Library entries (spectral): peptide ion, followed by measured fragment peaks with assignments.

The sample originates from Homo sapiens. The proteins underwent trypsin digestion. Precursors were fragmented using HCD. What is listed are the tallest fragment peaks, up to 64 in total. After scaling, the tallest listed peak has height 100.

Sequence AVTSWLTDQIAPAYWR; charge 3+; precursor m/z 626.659
110.072;2
120.082;3
129.103;4
130.066;2
132.081;2
136.076;8 <imm Y>
141.103;8 <int. AP-CO>
143.119;22 <a2>
158.093;2 <y1-NH3>
159.092;10 <imm W>
169.098;9 <int. AP>
171.078;4 <int. TS-H2O>
171.114;10 <b2>
175.120;14 <y1>
189.087;2 <int. TS>
197.129;3 <int. LT-H2O>
215.140;4 <int. LT>
217.083;4 <int. TD>
235.145;4
244.094;6 <int. DQ>
254.151;2 <b3-H2O>
255.150;2
272.161;2 <b3>
274.120;2 <int. SW>
322.156;2
323.176;4
327.145;2
332.162;7 <int. PAY>
341.185;3 <b4-H2O>
344.174;5 <y2-NH3>
345.141;5 <int. TDQ>
346.681;7 <y5^2+>
357.154;4
361.202;5 <y2>
375.168;3 <int. TSW>
428.198;2
446.205;1
458.226;4 <int. LTDQ>
470.242;3
490.247;3
507.239;3 <y3-NH3>
518.244;2 <int. PAYW>
524.265;14 <y3>
527.264;5 <b5-H2O>
545.277;2 <b5>
551.332;4
559.291;1
595.302;16 <y4>
640.348;5 <b6-H2O>
658.360;2 <b6>
674.341;2
675.325;4 <y5-NH3>
692.355;100 <y5>
741.400;3 <b7-H2O>
763.393;27 <y6>
814.381;2
874.433;2 <b8>
876.478;5 <y7>
966.474;3
984.485;3 <b9-H2O>
987.513;2 <y8-NH3>
992.544;3
1002.488;2 <b9>
1004.527;2
Assignment confidence: confident